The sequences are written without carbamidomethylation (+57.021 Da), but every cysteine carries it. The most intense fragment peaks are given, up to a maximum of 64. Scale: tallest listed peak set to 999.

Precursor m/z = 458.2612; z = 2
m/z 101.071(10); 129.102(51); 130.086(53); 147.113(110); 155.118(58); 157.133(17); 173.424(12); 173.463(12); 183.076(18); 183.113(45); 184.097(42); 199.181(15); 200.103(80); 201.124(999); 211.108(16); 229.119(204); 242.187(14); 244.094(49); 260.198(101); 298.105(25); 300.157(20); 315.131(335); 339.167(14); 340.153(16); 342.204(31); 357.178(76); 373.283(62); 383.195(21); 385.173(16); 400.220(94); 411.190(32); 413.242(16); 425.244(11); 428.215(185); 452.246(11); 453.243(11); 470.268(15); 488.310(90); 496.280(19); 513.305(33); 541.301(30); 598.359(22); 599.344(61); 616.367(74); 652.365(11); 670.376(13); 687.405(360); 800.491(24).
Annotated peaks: 201.12 (a2), 687.41 (y6), 315.13 (int(AQD)), 229.12 (b2), 428.22 (b4), 147.11 (y1), 260.20 (y2), 400.22 (a4), 488.31 (y4), 200.10 (int(AQ)), 357.18 (int(QDL)), 616.37 (y5), 373.28 (y3), 599.34 (y5-NH3), 130.09 (y1-NH3), 129.10 (y1-H2O), 244.09 (int(QD)), 411.19 (b4-NH3), 342.20 (int(DLI)), 800.49 (y7), 598.36 (y5-H2O), 300.16 (b3), 211.11 (b2-H2O), 242.19 (y2-H2O), 670.38 (y6-NH3), 101.07 (Imm-Q)
Peptide candidates: {"N[Deamidated]LAQDLIK": 0.99}
Modifications: deamidation on N1
Molecular formula: C40H70N10O14
Precursor error: +0.6 ppm
Explained intensity: 87%
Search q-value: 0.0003
From protein: Electron transfer flavoprotein FAD-binding domain protein (etfA, D5RDU7)
Protein positions: 107-114
Organism: Fusobacterium nucleatum
Neutral mass: 914.508 Da
Residues the ladder does not order: none

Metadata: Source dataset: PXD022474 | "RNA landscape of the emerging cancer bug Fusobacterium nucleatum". The sample was sourced from Fusobacterium nucleatum subsp. nucleatum ATCC 23726. Sample details: strain: ATCC 23726. Proteolytic enzyme: trypsin. For these measurements the instrument was Orbitrap Fusion and fragmentation was done by HCD.